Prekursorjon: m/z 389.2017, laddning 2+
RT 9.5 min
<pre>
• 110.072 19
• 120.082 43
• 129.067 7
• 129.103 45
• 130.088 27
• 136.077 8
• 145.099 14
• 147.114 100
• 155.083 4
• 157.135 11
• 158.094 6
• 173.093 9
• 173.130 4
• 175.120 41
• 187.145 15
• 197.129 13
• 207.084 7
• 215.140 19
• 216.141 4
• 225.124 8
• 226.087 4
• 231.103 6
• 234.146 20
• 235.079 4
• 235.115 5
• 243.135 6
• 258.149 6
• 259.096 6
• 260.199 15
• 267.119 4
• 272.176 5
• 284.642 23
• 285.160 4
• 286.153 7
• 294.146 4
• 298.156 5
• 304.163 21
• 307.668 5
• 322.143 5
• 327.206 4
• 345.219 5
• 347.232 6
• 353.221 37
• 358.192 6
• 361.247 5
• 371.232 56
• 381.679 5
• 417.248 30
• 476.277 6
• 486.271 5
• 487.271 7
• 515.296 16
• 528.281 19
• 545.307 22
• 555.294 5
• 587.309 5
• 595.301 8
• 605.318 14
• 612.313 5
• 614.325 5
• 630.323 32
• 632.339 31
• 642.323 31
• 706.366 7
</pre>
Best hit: ATEEISK
Posterior probability: 0.99
Alternative assignments: n/a
Modified residues: none
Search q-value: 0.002
Annotation:
| m/z | ion |
|---|---|
| 147.114 | y1 |
| 129.103 | y1-H2O |
| 130.088 | y1-NH3 |
| 234.146 | y2 |
| 145.099 | a2 |
| 605.318 | y5 |
| 173.093 | b2 |
| 706.366 | y6 |
| 476.277 | y4 |
| 347.232 | y3 |
| 587.309 | y5-H2O |
| 155.083 | b2-H2O |

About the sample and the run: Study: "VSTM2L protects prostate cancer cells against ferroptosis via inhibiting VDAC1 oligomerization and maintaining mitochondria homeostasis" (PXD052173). The sample under study is from Homo sapiens. Recorded for this sample: strain: LNCaP; material: cells; health: prostate cancer; genotype: overexpression of 3xFlag-VSTM2L; treatment: anti-Flag pull-down of VSTM2L; extract: anti-Flag immunoprecipitate, gel bands. Protease: trypsin. Mass spectrometer: Q Exactive HF. Fragmentation method: HCD.